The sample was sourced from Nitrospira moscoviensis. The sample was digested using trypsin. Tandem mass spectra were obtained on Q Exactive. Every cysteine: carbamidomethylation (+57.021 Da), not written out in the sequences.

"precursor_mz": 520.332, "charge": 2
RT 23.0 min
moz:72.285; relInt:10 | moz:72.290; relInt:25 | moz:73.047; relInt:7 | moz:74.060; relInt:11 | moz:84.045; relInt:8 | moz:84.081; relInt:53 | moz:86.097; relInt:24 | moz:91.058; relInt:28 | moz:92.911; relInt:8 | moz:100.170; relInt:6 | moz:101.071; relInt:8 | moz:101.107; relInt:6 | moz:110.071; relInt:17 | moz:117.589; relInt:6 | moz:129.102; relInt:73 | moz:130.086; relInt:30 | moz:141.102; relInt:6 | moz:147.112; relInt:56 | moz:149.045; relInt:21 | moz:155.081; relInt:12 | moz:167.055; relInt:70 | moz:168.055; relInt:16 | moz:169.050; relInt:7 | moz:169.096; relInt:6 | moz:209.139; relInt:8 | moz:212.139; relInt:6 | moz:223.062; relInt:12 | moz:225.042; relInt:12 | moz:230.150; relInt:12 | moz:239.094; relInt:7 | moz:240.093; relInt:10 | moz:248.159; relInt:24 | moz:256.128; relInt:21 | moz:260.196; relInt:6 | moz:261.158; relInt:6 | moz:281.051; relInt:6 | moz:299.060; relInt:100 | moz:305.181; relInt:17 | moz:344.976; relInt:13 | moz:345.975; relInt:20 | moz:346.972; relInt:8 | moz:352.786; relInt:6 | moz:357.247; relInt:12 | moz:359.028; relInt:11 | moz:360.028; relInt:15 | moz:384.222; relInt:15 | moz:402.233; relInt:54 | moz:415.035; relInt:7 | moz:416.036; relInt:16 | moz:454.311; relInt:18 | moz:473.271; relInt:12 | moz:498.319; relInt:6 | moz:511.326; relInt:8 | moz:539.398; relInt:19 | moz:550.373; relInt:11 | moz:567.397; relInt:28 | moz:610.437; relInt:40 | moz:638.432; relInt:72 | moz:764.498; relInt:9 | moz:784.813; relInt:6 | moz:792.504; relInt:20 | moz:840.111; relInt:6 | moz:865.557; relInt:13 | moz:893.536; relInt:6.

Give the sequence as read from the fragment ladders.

The precursor has m/z 520.332 and charge 2+, which gives a neutral mass of 1038.649 Da.

Series: y; read from: C-terminus; start: water plus a proton (19.018):
y1 147.112: +128.094 = K
y2 248.159: +101.047 = T
y3 305.181: +57.022 = G
y4 402.233: +97.052 = P
y5 473.271: +71.038 = A
Last y -> MH+ (whole peptide): 566.39 = a gap that this step does not resolve

b-ion series, N-terminus onward, starting at 1.007 (a proton):
b 454.311: +453.304 = a gap that this step does not resolve
b 567.397: +113.086 = L/I
b 638.432: +71.035 = A
b 792.504: +154.072 = tentatively G + P, order unknown
From the last b ion to the whole peptide (MH+, less water): 229.14 = tentatively K + T, order unknown

What the steps support is (453.304 Da)LAPGTK; they leave the rest open. Each L may be isoleucine.

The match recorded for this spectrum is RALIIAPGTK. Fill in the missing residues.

Gap 453.304 -> RALI (453.306)
Total: 1038.655 Da calculated, 1038.649 Da from the precursor.

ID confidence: 99%
Annotation: 147.112 y1, 248.159 y2, 305.181 y3, 402.233 y4, 473.271 y5, 454.311 b4, 567.397 b5, 638.432 b6, 792.504 b8, 129.102 y1-H2O, 130.086 y1-NH3, 230.150 y2-H2O, 384.222 y4-H2O, 550.373 b5-NH3, 539.398 a5, 610.437 a6, 511.326 precursor-H2O^2+, 256.128 int. PGT, 74.060 immonium T, 84.081 immonium K-NH3, 86.097 immonium L/I, 101.107 immonium K